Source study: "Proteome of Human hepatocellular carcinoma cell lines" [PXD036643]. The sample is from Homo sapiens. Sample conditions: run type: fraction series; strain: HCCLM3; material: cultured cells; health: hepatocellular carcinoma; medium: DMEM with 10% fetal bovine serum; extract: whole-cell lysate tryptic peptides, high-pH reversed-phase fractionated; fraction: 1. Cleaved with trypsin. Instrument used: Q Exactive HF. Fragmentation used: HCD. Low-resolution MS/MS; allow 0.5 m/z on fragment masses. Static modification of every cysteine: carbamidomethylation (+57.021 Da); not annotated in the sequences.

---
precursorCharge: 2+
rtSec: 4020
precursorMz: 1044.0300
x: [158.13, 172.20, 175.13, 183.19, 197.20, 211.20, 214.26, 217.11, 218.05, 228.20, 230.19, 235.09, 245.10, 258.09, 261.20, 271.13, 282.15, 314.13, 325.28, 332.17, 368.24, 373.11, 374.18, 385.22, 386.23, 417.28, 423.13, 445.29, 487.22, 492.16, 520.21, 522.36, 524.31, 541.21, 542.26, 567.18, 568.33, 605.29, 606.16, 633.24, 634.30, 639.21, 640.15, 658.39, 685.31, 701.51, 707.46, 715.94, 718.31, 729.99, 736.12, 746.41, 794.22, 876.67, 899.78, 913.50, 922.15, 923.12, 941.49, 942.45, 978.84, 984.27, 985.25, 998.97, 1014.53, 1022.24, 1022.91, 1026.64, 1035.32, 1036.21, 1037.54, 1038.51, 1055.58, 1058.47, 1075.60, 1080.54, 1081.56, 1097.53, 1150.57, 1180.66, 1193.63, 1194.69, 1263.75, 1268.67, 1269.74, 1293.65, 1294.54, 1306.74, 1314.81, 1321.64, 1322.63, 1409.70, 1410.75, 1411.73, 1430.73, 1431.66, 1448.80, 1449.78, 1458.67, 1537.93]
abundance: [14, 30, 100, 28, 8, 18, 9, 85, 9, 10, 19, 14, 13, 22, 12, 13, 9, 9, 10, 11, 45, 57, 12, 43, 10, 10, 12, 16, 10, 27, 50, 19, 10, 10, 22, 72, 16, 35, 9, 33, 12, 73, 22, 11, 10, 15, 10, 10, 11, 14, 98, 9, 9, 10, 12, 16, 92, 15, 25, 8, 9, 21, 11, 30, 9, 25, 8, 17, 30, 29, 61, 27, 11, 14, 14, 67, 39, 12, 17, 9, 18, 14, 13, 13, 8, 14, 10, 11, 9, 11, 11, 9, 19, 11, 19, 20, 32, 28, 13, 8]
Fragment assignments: 175.13 [y1] | 922.15 [y15^2+] | 217.11 [a2] | 639.21 [b5] | 385.22 [y3] | 1448.80 [y12] | 1035.32 [p-H2O^2+] | 1449.78 [y12 M+1] | 640.15 [b5 M+1] | 522.36 [y4] | 158.13 [y1-NH3] | 1075.60 [y9] | 271.13 [y2-NH3] | 245.10 [b2] | 386.23 [y3 M+1] | 314.13 [a3]
Leading candidate: MIPCDFLIPVQTQHPIR plus a sodium ion in place of a proton (+21.982 Da), site not determined 0.90
From protein: Glucose-6-phosphate isomerase (GPI, P06744); Organism: Homo sapiens